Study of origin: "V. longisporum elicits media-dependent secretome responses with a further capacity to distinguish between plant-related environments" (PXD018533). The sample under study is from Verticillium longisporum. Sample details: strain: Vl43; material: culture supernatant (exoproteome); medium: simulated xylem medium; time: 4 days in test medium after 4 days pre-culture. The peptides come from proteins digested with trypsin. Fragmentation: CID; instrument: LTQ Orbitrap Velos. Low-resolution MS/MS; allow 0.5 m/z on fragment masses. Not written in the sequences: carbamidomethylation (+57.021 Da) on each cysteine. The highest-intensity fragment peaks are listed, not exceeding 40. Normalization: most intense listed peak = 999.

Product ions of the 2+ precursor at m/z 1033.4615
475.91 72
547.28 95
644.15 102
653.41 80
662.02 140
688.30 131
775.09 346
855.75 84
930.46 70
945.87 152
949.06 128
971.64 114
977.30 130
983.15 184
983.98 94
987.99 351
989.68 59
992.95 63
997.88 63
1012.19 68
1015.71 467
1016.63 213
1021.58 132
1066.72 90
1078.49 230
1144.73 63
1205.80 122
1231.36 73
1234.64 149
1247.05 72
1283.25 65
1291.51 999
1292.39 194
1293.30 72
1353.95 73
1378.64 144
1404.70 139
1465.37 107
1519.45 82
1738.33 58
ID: [Formyl]-FANDADIGGVENFSGSFYK (90%)
Mods: formylation on the N-terminus; Formula: C93H128N22O32; Theoretical neutral mass: 2064.9065 Da; Mass error: +0.9 ppm; Intensity explained: 52%; Bonds covered: 10 of 18; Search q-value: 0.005; Neutral mass: 2064.908 Da
Assignments:
475.91 72 b_4
547.28 95 b_5
644.15 102 b_6-H2O
653.41 80 ?
662.02 140 b_6
688.30 131 y_6
775.09 346 b_7
855.75 84 ?
930.46 70 ?
945.87 152 y_18++
949.06 128 ?
971.64 114 ?
977.30 130 ?
983.15 184 ?
983.98 94 ?
987.99 351 ?
989.68 59 ?
992.95 63 ?
997.88 63 ?
1012.19 68 ?
1015.71 467 ?
1016.63 213 ?
1021.58 132 ?
1066.72 90 ?
1078.49 230 y_9
1144.73 63 ?
1205.80 122 ?
1231.36 73 b_12
1234.64 149 y_11
1247.05 72 ?
1283.25 65 ?
1291.51 999 y_12
1292.39 194 y_12 13C
1293.30 72 ?
1353.95 73 ?
1378.64 144 b_13
1404.70 139 y_13
1465.37 107 b_14
1519.45 82 y_14
1738.33 58 ?